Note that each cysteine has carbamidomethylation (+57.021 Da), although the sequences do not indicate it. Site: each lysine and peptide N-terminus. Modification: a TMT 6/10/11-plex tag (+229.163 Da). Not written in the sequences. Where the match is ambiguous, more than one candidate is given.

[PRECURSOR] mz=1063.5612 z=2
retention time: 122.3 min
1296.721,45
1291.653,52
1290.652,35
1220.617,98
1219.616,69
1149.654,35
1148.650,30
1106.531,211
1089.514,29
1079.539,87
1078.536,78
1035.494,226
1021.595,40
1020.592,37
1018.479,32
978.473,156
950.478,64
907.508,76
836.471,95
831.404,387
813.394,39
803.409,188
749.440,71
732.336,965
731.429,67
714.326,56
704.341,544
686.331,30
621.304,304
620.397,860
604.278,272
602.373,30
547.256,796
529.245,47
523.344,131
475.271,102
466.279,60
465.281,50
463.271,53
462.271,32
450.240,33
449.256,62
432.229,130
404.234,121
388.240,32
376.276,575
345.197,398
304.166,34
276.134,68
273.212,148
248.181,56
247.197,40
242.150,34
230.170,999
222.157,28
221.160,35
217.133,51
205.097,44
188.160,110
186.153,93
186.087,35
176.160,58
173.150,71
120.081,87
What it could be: {"DSDGQVFGALASEPFK": "very high, 99%"}
Modifications: only the fixed ones
Calculated mass: 2125.1097 Da
Mass error: -0.9 ppm
Intensity explained: 84%
Bond coverage: 15 of 15
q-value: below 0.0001
From protein: Oxidation resistance protein 1 (Oxr1, Q4KMM3)
Neutral mass: 2125.108 Da
Order taken from the database: none
Fragment assignments:
y1 376.276
y2 523.344
y3 620.397
y4 749.440
y5 836.471
y6 907.508
y7 1020.592
y9 1148.650
b1 345.197
b2 432.229
b3 547.256
b4 604.278
b5 732.336
b6 831.404
b7 978.473
b8 1035.494
b9 1106.531
b10 1219.616
b11 1290.652
y4-H2O 731.429
b3-H2O 529.245
b5-H2O 714.326
b6-H2O 813.394
b9-NH3 1089.514
a2 404.234
a5 704.341
a6 803.409
a7 950.478
a9 1078.536
int. GQ 186.087
int. FG 205.097
int. GAL 242.150
int. FGA 276.134
int. VFG 304.166
Imm-F 120.081
cleaved tag 230.170
y7 13C 1021.595
a9 13C 1079.539
y9 13C 1149.654
b10 13C 1220.617
b11 13C 1291.653

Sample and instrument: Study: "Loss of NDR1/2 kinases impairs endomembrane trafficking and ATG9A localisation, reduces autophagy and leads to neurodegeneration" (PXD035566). Taxonomy: Mus musculus. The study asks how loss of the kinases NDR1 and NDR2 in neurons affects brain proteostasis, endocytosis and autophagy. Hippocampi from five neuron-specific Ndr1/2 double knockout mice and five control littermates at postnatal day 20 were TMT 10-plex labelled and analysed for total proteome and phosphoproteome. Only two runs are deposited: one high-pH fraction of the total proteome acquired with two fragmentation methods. Conditions of this sample: strain: C57BL/6J background; material: hippocampus; time: postnatal day 20; extract: total proteome (phospho-enrichment flow-through), high-pH reversed-phase fraction; tmt mix: 5 control and 5 Ndr1/2 double knockout hippocampi; fraction: high-pH fraction 4. The peptides come from proteins digested with trypsin. Recorded with HCD fragmentation (instrument: Orbitrap Eclipse).